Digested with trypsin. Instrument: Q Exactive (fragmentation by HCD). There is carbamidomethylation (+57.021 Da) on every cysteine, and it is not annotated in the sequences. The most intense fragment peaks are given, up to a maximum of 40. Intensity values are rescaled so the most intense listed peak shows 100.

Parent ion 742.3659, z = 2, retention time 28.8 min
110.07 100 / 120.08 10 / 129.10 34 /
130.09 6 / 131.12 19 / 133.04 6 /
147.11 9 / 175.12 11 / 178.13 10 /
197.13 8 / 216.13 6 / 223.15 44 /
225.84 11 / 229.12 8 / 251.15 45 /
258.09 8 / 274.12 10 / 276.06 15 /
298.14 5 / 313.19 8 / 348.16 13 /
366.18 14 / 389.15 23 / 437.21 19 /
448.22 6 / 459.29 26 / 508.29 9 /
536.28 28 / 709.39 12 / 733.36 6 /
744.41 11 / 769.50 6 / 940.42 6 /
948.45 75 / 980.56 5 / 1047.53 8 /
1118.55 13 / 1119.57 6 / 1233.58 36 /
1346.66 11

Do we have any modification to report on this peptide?
Modifications to report: none.

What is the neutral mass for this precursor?
Take the m/z, subtract 1.00728, multiply what remains by 2, and you get 1482.717 Da.

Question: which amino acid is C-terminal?
Residue: arginine (R).

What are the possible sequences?
HLDAVPCSTTINR (confident, 99%)

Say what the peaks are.
- 110.07: imm. H
- 133.04: imm. C(cam)
- 175.12: y1
- 197.13: int(VP)
- 223.15: a2
- 229.12: int(LD)
- 251.15: b2
- 258.09: int(PC)
- 348.16: b3-H2O
- 366.18: b3
- 437.21: b4
- 536.28: b5
- 733.36: precursor-H2O 2+
- 948.45: y8
- 1047.53: y9
- 1118.55: y10
- 1233.58: y11
- 1346.66: y12

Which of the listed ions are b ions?
b2, b3, b4 and b5.

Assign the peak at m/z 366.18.
mz=366.18; ion=b3; description=the first 3 residues (HLD), charge 1+

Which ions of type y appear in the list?
y1, y8, y9, y10, y11 and y12.